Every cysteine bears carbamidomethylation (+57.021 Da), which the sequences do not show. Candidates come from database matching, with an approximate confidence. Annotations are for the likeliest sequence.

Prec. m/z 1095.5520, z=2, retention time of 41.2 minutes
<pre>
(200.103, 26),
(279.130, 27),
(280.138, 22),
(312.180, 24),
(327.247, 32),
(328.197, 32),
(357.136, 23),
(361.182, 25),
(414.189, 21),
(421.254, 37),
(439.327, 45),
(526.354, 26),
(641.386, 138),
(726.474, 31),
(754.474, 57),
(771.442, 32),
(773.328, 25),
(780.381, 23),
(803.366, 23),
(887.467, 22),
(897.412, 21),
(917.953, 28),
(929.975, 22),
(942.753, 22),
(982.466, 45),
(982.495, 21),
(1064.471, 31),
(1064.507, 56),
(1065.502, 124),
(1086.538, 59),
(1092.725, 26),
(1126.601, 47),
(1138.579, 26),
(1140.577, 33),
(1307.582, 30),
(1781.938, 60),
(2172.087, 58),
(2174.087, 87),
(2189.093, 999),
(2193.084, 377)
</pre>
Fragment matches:
y3	421.254
b4	439.327
b5	526.354
b6	641.386
a7	726.474
b7	754.474
y17²⁺	982.466
y9	1064.507
prec-H2O²⁺	1086.538
b10	1126.601
y11	1307.582
Proposed peptides: {"LIVLSDIENEPDDTQSFVR": "very likely, 90%"}
Modified residues: none; Calculated mass: 2189.0852 Da; Precursor mass error: +1.9 ppm; Share of listed intensity explained: 20%; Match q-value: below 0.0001; Taxon: Caulobacter vibrioides; Precursor neutral mass: 2189.089 Da; Order taken from the database: V3-L4, N9-E10, P11-S16, F17-R19

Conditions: The sample derives from Caulobacter vibrioides NA1000. The sample: strain: NA1000; material: whole cells. Cleavage enzyme: trypsin. Spectra from timsTOF Pro.